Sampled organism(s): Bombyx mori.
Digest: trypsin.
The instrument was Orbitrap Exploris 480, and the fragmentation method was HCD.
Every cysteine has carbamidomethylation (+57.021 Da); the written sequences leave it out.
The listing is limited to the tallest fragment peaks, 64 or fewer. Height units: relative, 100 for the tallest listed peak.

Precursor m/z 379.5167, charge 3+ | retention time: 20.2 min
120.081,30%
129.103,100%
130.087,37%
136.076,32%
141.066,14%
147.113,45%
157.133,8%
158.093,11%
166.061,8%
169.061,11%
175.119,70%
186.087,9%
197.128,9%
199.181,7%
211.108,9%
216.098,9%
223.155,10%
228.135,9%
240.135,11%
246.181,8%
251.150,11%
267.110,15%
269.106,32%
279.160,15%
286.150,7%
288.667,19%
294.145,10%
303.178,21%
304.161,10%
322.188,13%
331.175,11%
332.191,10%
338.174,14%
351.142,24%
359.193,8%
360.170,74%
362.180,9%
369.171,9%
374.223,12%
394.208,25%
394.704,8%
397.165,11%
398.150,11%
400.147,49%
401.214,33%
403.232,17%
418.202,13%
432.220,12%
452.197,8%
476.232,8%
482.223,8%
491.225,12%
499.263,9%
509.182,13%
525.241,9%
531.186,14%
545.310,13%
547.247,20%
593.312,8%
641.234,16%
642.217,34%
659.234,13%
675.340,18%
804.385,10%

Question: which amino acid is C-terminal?
R (arginine).

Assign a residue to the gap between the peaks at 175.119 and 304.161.
Peak-to-peak difference 129.042; matches glutamate (E), residue mass 129.043.

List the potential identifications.
ANFEKENER
Probability: 99%
Competing matches: none

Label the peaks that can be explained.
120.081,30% imm(F)
129.103,100% unknown
130.087,37% unknown
136.076,32% unknown
141.066,14% unknown
147.113,45% unknown
157.133,8% unknown
158.093,11% a2
166.061,8% unknown
169.061,11% b2-NH3
175.119,70% y1
186.087,9% b2
197.128,9% unknown
199.181,7% unknown
211.108,9% unknown
216.098,9% unknown
223.155,10% unknown
228.135,9% unknown
240.135,11% unknown
246.181,8% unknown
251.150,11% unknown
267.110,15% unknown
269.106,32% unknown
279.160,15% unknown
286.150,7% y2-H2O
288.667,19% unknown
294.145,10% unknown
303.178,21% unknown
304.161,10% y2
322.188,13% unknown
331.175,11% unknown
332.191,10% unknown
338.174,14% y5 2+
351.142,24% unknown
359.193,8% unknown
360.170,74% b6 2+
362.180,9% unknown
369.171,9% unknown
374.223,12% unknown
394.208,25% unknown
394.704,8% unknown
397.165,11% unknown
398.150,11% unknown
400.147,49% unknown
401.214,33% unknown
403.232,17% unknown
418.202,13% y3
432.220,12% unknown
452.197,8% unknown
476.232,8% y7 2+
482.223,8% unknown
491.225,12% unknown
499.263,9% unknown
509.182,13% unknown
525.241,9% unknown
531.186,14% unknown
545.310,13% unknown
547.247,20% y4
593.312,8% unknown
641.234,16% unknown
642.217,34% unknown
659.234,13% unknown
675.340,18% y5
804.385,10% y6

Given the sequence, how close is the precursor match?
theoretical_mz=379.5159; error=+2.2 ppm.

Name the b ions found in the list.
b2 and b6.

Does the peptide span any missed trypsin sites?
The missed-cleavage count is 1, with no cut after K5.

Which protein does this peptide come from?
Importin N-terminal domain-containing protein (A0A8R2R6G2), residues 213 to 221; number of other genes with the same peptide: 1.